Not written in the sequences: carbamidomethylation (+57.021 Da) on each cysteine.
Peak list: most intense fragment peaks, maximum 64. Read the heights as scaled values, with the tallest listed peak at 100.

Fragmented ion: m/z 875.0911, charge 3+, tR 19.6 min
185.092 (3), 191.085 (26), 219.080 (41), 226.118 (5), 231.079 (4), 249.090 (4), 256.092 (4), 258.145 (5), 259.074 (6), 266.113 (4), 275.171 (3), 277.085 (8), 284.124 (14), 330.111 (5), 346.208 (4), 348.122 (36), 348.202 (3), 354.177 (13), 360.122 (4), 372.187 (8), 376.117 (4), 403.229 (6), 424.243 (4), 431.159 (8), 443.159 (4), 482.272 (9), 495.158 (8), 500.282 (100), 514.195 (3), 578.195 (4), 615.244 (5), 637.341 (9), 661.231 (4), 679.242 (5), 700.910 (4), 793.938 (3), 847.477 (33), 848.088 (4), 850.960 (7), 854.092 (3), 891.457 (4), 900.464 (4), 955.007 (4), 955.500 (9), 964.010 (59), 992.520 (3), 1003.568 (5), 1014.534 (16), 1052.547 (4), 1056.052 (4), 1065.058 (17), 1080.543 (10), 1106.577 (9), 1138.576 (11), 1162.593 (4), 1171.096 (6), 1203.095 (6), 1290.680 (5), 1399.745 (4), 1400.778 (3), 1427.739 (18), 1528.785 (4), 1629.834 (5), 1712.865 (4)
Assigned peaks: 275.171 (y2), 346.208 (y3), 403.229 (y4), 500.282 (y5), 637.341 (y6), 847.477 (y8), 424.243 (y8(2+)), 1003.568 (y10), 700.910 (y13(2+)), 793.938 (y15(2+)), 850.960 (y16(2+)), 964.010 (y18(2+)), 1014.534 (y19(2+)), 1065.058 (y20(2+)), 1138.576 (y21(2+)), 1203.095 (y22(2+)), 219.080 (b2), 348.122 (b3), 495.158 (b4), 258.145 (y2-NH3), 955.007 (y18-H2O(2+)), 955.500 (y18-NH3(2+)), 1056.052 (y20-H2O(2+)), 1106.577 (y21-CH4SO(2+)), 1171.096 (y22-CH4SO(2+)), 284.124 (b3-CH4SO), 330.111 (b3-H2O), 431.159 (b4-CH4SO), 578.195 (b5-H2O), 679.242 (b6-H2O), 191.085 (a2), 226.118 (PGA internal), 231.079 (M(ox)T-H2O internal), 249.090 (M(ox)T internal), 259.074 (EM(ox)-H2O internal), 277.085 (EM(ox) internal), 348.202 (PLH internal), 354.177 (PGAQ internal)
Proposed peptide: M(ox)AEM(ox)TTPENADRLQGVPLHPGAQK (firm)
Modified residues: oxidation on M1 and oxidation on M4; Theoretical neutral mass: 2622.2530 Da; Precursor error: -0.6 ppm; Backbone bonds with an ion: 15 of 23; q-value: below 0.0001; Protein match: Immunogenic protein (VSAL_I1229, B6EJP9); Location: 280-303; Taxon: Aliivibrio salmonicida; Measured neutral mass: 2622.251 Da; Order not shown by the fragments: M1-A2, P7-E8, A10-D11, R12-Q14, G15-V16, P17-L18, Q23-K24

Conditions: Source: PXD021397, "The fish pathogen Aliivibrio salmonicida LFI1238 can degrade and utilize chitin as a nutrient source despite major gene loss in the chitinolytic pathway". Species sampled: Aliivibrio salmonicida LFI1238. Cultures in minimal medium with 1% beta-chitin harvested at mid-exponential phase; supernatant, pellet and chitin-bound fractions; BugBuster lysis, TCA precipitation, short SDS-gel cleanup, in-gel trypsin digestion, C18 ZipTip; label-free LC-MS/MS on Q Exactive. Protease: trypsin. Data were collected with HCD fragmentation on Q Exactive.